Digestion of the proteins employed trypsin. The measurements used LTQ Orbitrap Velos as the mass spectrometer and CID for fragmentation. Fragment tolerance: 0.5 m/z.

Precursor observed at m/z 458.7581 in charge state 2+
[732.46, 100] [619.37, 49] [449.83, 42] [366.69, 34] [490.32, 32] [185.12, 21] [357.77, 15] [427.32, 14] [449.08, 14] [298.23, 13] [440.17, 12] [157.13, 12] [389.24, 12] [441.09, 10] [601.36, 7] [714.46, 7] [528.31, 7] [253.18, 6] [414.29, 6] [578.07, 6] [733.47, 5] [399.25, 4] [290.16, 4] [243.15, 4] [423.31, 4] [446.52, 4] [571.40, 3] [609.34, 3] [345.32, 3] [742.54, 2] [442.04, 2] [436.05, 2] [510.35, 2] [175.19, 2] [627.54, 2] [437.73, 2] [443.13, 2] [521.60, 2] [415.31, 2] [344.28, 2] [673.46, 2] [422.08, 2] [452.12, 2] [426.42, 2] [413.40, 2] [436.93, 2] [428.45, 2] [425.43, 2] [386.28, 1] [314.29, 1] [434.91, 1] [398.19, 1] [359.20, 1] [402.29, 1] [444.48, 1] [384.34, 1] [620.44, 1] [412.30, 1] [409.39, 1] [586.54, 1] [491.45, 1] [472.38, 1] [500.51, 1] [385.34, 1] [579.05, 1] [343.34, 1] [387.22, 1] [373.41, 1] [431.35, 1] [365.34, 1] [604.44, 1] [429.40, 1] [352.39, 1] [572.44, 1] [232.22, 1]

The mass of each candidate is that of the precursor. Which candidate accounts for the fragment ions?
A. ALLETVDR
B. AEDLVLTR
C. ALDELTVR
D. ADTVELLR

A - ALLETVDR.

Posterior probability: 0.99
Fragment assignments: 157.13 [a_2 or y_1-H2O]; 175.19 [y_1]; 185.12 [b_2]; 290.16 [y_2]; 298.23 [b_3]; 357.77 [y_6-H2O++]; 366.69 [y_6++]; 389.24 [y_3]; 399.25 [a_4]; 423.31 [y_7++]; 427.32 [b_4]; 428.45 [b_4 isotope]; 449.83 [p-H2O++]; 490.32 [y_4]; 491.45 [y_4 isotope]; 510.35 [b_5-H2O]; 528.31 [b_5]; 601.36 [y_5-H2O]; 609.34 [b_6-H2O]; 619.37 [y_5]; 620.44 [y_5 isotope]; 627.54 [b_6]; 732.46 [y_6]; 733.47 [y_6 isotope]; 742.54 [b_7]